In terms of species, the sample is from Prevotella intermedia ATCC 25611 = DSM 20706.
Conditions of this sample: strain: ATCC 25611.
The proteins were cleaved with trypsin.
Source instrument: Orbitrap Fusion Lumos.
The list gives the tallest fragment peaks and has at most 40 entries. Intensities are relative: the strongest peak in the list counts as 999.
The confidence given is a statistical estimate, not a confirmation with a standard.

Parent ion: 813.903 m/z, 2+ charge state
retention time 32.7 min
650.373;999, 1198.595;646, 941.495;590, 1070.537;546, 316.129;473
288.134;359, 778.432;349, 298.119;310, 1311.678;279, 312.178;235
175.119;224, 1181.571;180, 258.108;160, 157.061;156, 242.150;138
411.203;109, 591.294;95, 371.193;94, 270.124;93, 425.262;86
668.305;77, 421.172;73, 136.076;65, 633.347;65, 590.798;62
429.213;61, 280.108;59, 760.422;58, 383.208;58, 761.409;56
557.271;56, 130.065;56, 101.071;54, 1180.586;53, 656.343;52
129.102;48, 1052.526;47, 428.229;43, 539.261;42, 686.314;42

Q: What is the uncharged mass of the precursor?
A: By the relation M = (m/z − 1.00728) × 2, M is 1625.791 Da.

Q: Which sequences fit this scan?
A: EWIQEYQPQIHR (99%)

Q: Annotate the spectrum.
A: 101.071 is Q immonium, 136.076 is Y immonium, 175.119 is y1, 242.150 is int(IQ), 258.108 is int(QE), 288.134 is a2, 298.119 is b2-H2O, 312.178 is y2, 316.129 is b2, 371.193 is int(IQE), 411.203 is b3-H2O, 421.172 is int(QEY), 425.262 is y3, 428.229 is int(WIQ), 429.213 is b3, 539.261 is b4-H2O, 557.271 is b4, 590.798 is y9-H2O++, 591.294 is y9-NH3++, 633.347 is y5-NH3, 650.373 is y5, 656.343 is y10++, 668.305 is b5-H2O, 686.314 is b5, 761.409 is y6-NH3, 778.432 is y6, 941.495 is y7, 1052.526 is y8-H2O, 1070.537 is y8, 1180.586 is y9-H2O, 1181.571 is y9-NH3, 1198.595 is y9, 1311.678 is y10

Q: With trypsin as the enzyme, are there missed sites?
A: It has none.

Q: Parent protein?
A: AI-2E family transporter (CTM62_02830, A0A2D3L5B9), residues 120 to 131 (not unique: other genes encoding it, 4).